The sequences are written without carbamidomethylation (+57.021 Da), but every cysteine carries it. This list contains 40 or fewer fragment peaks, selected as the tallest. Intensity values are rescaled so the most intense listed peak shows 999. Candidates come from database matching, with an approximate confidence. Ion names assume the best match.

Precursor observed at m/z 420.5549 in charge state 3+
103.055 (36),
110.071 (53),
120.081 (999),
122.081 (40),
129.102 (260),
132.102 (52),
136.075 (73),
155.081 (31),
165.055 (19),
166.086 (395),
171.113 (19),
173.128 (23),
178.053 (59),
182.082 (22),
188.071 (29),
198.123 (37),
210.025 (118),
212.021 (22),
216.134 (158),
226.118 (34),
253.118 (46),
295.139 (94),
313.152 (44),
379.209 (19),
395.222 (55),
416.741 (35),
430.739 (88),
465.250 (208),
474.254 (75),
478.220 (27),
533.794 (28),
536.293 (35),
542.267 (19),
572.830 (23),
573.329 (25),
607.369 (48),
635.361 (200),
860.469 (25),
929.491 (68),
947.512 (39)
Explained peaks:
166.086 → y1+ +F
313.152 → y2+ +F
536.293 → b4+
635.361 → b5+ +V
395.222 → b7++ +PG
860.469 → b8+ +A
430.739 → b8++
947.512 → b9+ +S
474.254 → b9++
929.491 → b9-H2O+
465.250 → b9-H2O++
607.369 → a5+
155.081 → PG internal
226.118 → PGA internal
110.071 → imm H
120.081 → imm F
Best hit: LERHVPGASFF
Posterior probability: 0.99
PTMs: none; Monoisotopic mass: 1258.6459 Da; Precursor mass error: -2.4 ppm; Backbone bonds with an ion: 6 of 10; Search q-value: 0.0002; From protein: Thiosulfate sulfurtransferase (TST, Q16762); Protein positions: 49-59; Protein's organism: Homo sapiens; Neutral mass: 1258.643 Da; Order taken from the database: L1-H4, P6-G7

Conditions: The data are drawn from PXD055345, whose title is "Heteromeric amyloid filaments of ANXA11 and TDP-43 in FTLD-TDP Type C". The sample was obtained from Homo sapiens. The protease used was chymotrypsin. The fragmentation method was HCD, and the measurements were made on Q Exactive Plus.